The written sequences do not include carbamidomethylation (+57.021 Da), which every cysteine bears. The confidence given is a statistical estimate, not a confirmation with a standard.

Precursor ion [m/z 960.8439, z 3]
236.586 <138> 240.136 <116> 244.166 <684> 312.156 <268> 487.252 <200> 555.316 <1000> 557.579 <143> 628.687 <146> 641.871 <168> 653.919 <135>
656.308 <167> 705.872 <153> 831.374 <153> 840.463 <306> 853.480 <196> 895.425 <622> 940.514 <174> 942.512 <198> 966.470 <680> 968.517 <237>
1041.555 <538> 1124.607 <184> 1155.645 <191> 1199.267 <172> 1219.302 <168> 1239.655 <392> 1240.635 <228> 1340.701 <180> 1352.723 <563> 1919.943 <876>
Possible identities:
  APAAIGPYVQGVDLGSMVITSGQIPVDPK (good, 90%)
Modifications: none
Molecular formula: C129H210N32O40S
Neutral mass: 2879.510 Da
Identified fragments: 240.136 b3 | 244.166 y2 | 312.156 internal PVD | 555.316 y5 | 840.463 b9 | 853.480 y8 | 940.514 y9 | 968.517 b10 | 1041.555 y10 | 1124.607 b12 | 1239.655 b13 | 1352.723 b14

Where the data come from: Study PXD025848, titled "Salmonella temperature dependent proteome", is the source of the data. The material is from Salmonella enterica subsp. enterica serovar Typhimurium str. 14028S. The study examines how Salmonella Typhimurium adapts its proteome to growth outside the host, combining nutrient-rich (LB) or minimal (PCN) medium with growth temperatures from 8 °C to 37 °C. Whole-cell lysates of wild-type cultures at late-log phase were analysed by label-free quantification, with three biological replicates per condition. Each lower temperature was compared with 37 °C in the same medium. Sample conditions: strain: 14028s (NCTC 12023); genotype: wild type; material: whole cell lysate; treatment: growth temperature 20 °C; medium: LB medium. Proteolysis: trypsin. Instrument for these spectra: Q Exactive.